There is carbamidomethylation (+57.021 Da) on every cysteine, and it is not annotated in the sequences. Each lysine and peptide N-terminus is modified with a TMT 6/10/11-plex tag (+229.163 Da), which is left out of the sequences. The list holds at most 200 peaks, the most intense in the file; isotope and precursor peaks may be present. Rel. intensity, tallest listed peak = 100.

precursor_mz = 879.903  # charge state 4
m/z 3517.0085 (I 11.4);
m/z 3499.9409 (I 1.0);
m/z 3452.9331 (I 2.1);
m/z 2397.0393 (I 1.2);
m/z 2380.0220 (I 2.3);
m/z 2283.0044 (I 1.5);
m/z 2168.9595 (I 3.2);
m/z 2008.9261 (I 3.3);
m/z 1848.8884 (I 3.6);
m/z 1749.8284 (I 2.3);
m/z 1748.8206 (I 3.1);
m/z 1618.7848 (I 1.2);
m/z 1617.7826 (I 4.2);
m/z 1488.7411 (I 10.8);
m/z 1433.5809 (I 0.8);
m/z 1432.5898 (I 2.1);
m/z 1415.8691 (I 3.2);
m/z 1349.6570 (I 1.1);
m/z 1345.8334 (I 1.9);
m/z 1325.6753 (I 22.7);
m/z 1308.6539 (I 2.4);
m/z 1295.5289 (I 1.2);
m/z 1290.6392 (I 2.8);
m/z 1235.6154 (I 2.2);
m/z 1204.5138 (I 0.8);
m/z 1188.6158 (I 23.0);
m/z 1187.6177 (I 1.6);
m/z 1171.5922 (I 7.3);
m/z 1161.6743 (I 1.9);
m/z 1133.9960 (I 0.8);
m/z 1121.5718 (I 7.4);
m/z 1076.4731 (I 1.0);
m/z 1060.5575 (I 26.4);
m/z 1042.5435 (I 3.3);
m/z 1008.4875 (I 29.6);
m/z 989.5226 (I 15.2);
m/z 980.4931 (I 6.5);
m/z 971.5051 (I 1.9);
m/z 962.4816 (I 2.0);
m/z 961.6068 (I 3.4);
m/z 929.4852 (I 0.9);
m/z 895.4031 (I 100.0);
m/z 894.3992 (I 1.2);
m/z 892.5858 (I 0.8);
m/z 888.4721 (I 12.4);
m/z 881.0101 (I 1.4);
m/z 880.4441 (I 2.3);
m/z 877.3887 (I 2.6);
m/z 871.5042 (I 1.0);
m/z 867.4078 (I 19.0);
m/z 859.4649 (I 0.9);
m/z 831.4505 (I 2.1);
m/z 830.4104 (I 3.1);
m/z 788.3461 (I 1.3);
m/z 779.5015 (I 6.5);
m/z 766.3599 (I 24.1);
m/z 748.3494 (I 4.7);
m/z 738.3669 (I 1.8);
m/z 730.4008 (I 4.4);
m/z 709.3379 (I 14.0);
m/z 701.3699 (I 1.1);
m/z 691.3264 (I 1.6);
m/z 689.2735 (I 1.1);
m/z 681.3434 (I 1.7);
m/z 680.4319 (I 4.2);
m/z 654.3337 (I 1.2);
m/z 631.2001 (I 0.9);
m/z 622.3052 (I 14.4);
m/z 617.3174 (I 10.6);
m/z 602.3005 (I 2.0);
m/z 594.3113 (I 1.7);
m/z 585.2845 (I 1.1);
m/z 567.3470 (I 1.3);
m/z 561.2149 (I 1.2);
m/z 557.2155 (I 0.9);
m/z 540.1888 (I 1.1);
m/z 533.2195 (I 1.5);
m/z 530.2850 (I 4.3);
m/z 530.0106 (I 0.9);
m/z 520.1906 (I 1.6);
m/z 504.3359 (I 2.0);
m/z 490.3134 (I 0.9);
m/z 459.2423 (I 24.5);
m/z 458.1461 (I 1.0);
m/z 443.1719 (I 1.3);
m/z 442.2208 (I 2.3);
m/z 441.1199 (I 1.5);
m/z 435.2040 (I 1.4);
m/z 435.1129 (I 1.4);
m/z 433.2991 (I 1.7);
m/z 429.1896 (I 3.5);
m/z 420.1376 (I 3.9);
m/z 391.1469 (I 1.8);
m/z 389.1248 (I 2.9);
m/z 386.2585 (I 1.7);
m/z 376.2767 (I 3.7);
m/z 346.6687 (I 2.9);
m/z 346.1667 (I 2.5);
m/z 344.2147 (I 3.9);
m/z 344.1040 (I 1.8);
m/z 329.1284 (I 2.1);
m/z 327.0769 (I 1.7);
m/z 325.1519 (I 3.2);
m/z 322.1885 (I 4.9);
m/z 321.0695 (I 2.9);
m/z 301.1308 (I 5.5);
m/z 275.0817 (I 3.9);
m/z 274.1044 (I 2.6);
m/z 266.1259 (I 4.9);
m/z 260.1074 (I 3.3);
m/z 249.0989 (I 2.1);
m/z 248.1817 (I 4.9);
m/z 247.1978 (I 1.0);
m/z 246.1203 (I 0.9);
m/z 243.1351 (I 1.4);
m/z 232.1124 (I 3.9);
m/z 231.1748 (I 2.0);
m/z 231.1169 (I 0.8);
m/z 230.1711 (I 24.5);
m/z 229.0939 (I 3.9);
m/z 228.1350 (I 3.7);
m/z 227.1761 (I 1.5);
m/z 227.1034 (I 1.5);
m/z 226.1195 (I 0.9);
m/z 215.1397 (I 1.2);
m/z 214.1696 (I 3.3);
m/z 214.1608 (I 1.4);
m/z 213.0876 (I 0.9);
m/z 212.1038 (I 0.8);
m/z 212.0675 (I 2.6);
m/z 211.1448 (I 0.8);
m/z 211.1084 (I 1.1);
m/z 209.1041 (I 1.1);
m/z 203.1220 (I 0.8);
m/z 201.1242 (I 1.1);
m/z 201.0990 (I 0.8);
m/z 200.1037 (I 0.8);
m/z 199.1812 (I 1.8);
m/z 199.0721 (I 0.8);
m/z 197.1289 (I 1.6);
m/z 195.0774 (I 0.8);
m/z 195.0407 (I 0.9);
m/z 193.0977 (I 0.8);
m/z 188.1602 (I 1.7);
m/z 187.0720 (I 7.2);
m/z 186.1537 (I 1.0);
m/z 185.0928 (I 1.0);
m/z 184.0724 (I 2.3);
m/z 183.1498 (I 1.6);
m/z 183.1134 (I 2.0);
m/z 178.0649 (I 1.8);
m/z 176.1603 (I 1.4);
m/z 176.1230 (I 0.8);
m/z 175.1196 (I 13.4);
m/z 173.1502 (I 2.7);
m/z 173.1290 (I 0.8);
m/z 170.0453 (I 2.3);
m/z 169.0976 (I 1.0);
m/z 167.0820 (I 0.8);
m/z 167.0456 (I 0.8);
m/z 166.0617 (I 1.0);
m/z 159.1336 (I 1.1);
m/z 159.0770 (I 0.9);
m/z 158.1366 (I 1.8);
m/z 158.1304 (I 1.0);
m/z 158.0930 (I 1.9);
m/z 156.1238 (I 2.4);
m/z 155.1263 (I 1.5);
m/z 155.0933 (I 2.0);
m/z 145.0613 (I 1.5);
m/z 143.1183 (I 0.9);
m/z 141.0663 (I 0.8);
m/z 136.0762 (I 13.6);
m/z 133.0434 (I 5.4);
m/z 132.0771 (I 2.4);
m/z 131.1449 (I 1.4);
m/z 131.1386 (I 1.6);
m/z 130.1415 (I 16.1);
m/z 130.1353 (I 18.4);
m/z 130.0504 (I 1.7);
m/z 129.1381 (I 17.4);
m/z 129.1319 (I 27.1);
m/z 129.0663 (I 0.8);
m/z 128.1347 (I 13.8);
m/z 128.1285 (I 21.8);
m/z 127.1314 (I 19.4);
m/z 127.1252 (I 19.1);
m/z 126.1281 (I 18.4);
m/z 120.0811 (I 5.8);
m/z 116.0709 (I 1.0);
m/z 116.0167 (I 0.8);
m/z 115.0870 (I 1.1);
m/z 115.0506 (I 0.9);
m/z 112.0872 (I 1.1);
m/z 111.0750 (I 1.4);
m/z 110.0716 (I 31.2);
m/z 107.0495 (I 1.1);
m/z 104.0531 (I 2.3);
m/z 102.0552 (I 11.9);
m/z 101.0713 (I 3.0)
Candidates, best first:
- NDYSGEILNNCCVMEYHQATGTLSAHFR	confident, 99%
Mods: only the fixed ones
Explained intensity: 81%
Bond coverage: 24 of 27
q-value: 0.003
From protein: Signal transducer and activator of transcription 5B (STAT5B, P51692)
Protein positions: 390-417
Precursor neutral mass: 3515.583 Da
Residues the ladder does not order: C11-V13, A25-H26
Interpreted peaks:
- 175.1196: y1
- 322.1885: y2
- 530.2850: y4
- 617.3174: y5
- 730.4008: y6
- 831.4505: y7
- 888.4721: y8
- 989.5226: y9
- 1060.5575: y10
- 1188.6158: y11
- 1325.6753: y12
- 1488.7411: y13
- 1617.7826: y14
- 1748.8206: y15
- 344.2147: b1
- 459.2423: b2
- 622.3052: b3
- 709.3379: b4
- 766.3599: b5
- 895.4031: b6
- 1008.4875: b7
- 1121.5718: b8
- 1235.6154: b9
- 1349.6570: b10
- 158.0930: y1-NH3
- 971.5051: y9-H2O
- 1042.5435: y10-H2O
- 1171.5922: y11-NH3
- 1308.6539: y12-NH3
- 654.3337: y12-H2O^2
- 691.3264: b4-H2O
- 748.3494: b5-H2O
- 877.3887: b6-H2O
- 594.3113: a3
- 681.3434: a4
- 738.3669: a5
- 867.4078: a6
- 980.4931: a7
- 141.0663: int TG-H2O
- 145.0613: int SG
- 159.0770: int TG
- 173.1290: int LS-CO
- 183.1134: int LS-H2O
- 187.0720: int GE
- 197.1289: int TL-H2O
- 199.1812: int IL-CO
- 200.1037: int QA
- 201.0990: int NN-CO
- 201.1242: int LS
- 203.1220: int VM-CO
- 209.1041: int AH
- 215.1397: int TL
- 227.1761: int IL
- 228.1350: int LN
- 229.0939: int NN
- 231.1169: int VM
- 232.1124: int CV-CO
- 243.1351: int EI
- 260.1074: int CV
- 266.1259: int HQ
- 274.1044: int SGE
- 275.0817: int NC
- 301.1308: int YH
- 321.0695: int CC
- 389.1248: int NNC
- 391.1469: int CVM
- 420.1376: int CCV
- 429.1896: int YHQ
- 435.1129: int NCC
- 520.1906: int CVME
- 561.2149: int MEYH
- 101.0713: imm. Q
- 102.0552: imm. E
- 104.0531: imm. M
- 110.0716: imm. H
- 112.0872: imm. R-NH3
- 120.0811: imm. F
- 133.0434: imm. C(cam)
- 136.0762: imm. Y
- 230.1711: tag ion
- 126.1281: reporter
- 127.1252: reporter
- 127.1314: reporter
- 128.1285: reporter
- 128.1347: reporter
- 129.1319: reporter
- 129.1381: reporter
- 130.1353: reporter
- 130.1415: reporter
- 131.1386: reporter
- 131.1449: reporter
- 111.0750: imm. H+i
- 176.1230: y1+i
- 231.1748: tag ion+i
- 1618.7848: y14+i
- 1749.8284: y15+i

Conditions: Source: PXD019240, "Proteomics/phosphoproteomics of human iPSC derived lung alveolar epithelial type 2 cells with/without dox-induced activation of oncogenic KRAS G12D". Species of origin: Homo sapiens. Conditions of this sample: strain: iPSC line with NKX2-1 GFP and SFTPC tdTomato reporters; material: iPSC-derived alveolar epithelial type 2 cells; genotype: doxycycline-inducible KRAS G12D in AAVS1; extract: whole proteome; tmt mix: doxycycline vs vehicle. Cleavage enzyme: trypsin. Acquisition instrument: Q Exactive HF-X. These are deconvoluted peaks, so an ion of higher charge, the precursor included, can appear at its 1+ m/z.